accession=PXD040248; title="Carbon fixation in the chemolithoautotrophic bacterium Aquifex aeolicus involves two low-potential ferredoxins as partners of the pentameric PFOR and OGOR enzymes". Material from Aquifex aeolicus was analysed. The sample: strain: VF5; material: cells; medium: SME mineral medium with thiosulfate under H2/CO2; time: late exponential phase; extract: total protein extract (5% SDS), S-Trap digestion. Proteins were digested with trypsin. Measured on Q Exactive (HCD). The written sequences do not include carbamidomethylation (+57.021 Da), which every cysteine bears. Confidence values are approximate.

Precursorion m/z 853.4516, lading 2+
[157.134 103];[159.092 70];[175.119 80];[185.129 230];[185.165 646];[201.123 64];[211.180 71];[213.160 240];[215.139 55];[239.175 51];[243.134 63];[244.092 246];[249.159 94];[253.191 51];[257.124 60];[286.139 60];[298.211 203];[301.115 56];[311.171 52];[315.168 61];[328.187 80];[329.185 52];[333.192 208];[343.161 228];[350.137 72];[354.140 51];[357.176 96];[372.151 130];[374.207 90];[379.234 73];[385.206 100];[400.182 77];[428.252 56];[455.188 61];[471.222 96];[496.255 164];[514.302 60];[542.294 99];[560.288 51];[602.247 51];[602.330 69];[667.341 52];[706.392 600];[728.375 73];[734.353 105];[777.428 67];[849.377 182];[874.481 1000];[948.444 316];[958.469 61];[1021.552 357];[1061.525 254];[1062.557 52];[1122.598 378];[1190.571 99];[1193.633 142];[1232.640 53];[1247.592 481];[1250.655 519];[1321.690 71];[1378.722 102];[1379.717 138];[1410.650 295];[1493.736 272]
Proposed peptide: VIN(+0.98)GAGATFPAPLYWK
Confidence: near certain, 99%
Competing matches: none in contention
Mods: deamidation on N3 | Molecular formula: C83H120N18O21 | Monoisotopic mass: 1704.8875 Da | Explained intensity: 60% | Bond coverage: 12 of 15 | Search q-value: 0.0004
Peak identities: y7 (874.48); a2 (185.17); y5 (706.39); y11 (1250.66); y9 (1122.60); y8 (1021.55); y14 (1493.74); int. N(+0.98)GA (244.09); b2 (213.16); y2 (333.19); y3 (496.26); y10 (1193.63); y13 13C (1379.72); y13 (1378.72); b4 (385.21); int. PAPLY (542.29); int. IN(+0.98)GA (357.18); int. PLY (374.21); b3 (328.19); int. PAPLYW (728.38); int. PAPL (379.23); y12 (1321.69); imm W (159.09); y6 (777.43); int. GAGA (257.12); int. IN(+0.98)G (286.14); int. N(+0.98)GAG (301.12); y11-H2O (1232.64); b8-H2O (667.34); int. PLYW (560.29)